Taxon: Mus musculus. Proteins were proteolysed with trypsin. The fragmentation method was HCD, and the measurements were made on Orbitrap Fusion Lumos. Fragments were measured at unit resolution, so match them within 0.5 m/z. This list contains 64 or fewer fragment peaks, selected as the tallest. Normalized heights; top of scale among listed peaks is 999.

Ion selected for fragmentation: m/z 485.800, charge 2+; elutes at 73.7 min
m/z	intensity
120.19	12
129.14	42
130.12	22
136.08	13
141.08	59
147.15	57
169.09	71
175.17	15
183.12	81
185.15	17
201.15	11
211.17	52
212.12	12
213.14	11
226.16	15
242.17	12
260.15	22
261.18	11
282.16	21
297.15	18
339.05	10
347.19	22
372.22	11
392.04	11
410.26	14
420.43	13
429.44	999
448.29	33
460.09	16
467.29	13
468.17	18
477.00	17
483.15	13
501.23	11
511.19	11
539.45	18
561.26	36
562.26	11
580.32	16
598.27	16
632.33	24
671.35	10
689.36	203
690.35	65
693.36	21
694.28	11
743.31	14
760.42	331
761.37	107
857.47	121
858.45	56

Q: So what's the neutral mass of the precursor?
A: M = (m/z − 1.00728) × 2 = 969.585 Da.

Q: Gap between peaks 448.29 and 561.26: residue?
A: Gap 112.97: leucine or isoleucine (L/I), residue mass 113.08.

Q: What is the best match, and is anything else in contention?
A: LPAGALTSIK - high, 99%

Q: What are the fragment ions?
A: 129.14 y1-H2O; 147.15 y1; 183.12 a2; 211.17 b2; 260.15 y2; 282.16 b3; 347.19 y3; 429.44 y9^2+; 448.29 y4; 561.26 y5; 562.26 y5 13C; 632.33 y6; 689.36 y7; 690.35 y7 13C; 693.36 b8-H2O; 694.28 b8-H2O 13C; 760.42 y8; 761.37 y8 13C; 857.47 y9; 858.45 y9 13C

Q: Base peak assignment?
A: m/z: 429.44 | Ion: y9^2+ | Description: the last 9 residues (PAGALTSIK), charge 2+

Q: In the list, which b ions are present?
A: b2 and b3.